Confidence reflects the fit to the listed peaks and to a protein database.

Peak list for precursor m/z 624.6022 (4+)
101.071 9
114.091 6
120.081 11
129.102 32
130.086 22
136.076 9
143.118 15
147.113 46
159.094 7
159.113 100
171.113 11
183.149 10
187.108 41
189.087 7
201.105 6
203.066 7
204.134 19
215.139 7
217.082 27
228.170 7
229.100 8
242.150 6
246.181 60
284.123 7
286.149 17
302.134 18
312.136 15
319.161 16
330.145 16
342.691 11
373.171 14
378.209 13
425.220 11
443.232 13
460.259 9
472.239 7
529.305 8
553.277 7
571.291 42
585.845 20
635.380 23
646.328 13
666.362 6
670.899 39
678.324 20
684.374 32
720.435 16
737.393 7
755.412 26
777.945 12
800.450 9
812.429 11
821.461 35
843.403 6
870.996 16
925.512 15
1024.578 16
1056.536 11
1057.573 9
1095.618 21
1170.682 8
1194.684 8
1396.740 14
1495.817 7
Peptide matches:
1. PMTIQLAVSDVAVLTRPVAATDVK [0.99]
PTMs: none
Theoretical neutral mass: 2494.3829 Da
Mass error: -1.3 ppm
Share of listed intensity explained: 74%
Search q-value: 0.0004
Neutral mass: 2494.380 Da
Residues the ladder does not order: P1-M2, T15-R16, P17-D22
Fragment assignments: {"immonium Q": 101.071, "y1-H2O": 129.102, "y1-NH3": 130.086, "internal-AV-CO": 143.118, "y1": 147.113, "internal-VS-CO": 159.113, "internal-AV": 171.113, "internal-VS": 187.108, "internal-TD-CO": 189.087, "a2": 201.105, "internal-SD": 203.066, "internal-TI": 215.139, "internal-TD": 217.082, "y2-H2O": 228.170, "b2": 229.100, "internal-IQ": 242.150, "y2": 246.181, "internal-VSD-H2O": 284.123, "internal-VSD": 302.134, "b3-H2O": 312.136, "b3": 330.145, "internal-AVSD": 373.171, "b4-H2O": 425.220, "b4": 443.232, "y10²⁺": 529.305, "b5-H2O": 553.277, "b5": 571.291, "y11²⁺": 585.845, "y12²⁺": 635.380, "b6-H2O": 666.362, "y13²⁺": 670.899, "b6": 684.374, "y14²⁺": 720.435, "b7": 755.412, "y15²⁺": 777.945, "y8": 800.450, "y16²⁺": 821.461, "y17²⁺": 870.996, "b10": 1056.536, "y11": 1170.682}

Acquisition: Species of origin: Drosophila melanogaster. Peptides were generated by digestion with trypsin. The fragmentation method was HCD, and the measurements were made on Q Exactive.